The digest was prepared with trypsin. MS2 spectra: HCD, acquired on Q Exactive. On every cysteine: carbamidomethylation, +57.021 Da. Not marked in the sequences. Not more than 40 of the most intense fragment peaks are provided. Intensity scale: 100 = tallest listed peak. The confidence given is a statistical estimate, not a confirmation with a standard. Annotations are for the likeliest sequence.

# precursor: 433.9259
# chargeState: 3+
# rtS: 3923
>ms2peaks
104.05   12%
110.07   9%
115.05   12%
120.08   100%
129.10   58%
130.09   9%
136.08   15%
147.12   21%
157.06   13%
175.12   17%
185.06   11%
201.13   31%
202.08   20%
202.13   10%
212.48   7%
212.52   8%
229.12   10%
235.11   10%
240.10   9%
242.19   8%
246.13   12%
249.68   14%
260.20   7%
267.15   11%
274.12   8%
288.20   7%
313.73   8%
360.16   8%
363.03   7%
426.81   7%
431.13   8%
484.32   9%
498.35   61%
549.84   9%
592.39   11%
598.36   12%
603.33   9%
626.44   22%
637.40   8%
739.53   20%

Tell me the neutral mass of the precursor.
With 1.00728 as the proton mass, (m/z − 1.00728) × 3 = 1298.756 Da.

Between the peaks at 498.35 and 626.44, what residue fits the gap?
Gap: 128.09 | Match: lysine (K) | Residue mass: 128.09

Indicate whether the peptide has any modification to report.
None.

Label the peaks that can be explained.
175.12 y1 | 288.20 y2 | 498.35 y4 | 249.68 y4^2+ | 626.44 y5 | 313.73 y5^2+ | 739.53 y6 | 426.81 y7^2+ | 484.32 y8^2+ | 549.84 y9^2+ | 202.08 b2 | 598.36 y10-17^2+ | 185.06 b2-17 | 431.13 b4-17 | 360.16 int. MDI | 104.05 Imm-M

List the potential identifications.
{"SNMDILKPILR": "99%"}

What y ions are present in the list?
y1, y2, y4, y5, y6, y7, y8 and y9.

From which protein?
Phospholipid-transporting ATPase ABCA1 (ABCA1, O95477), residues 231 to 241.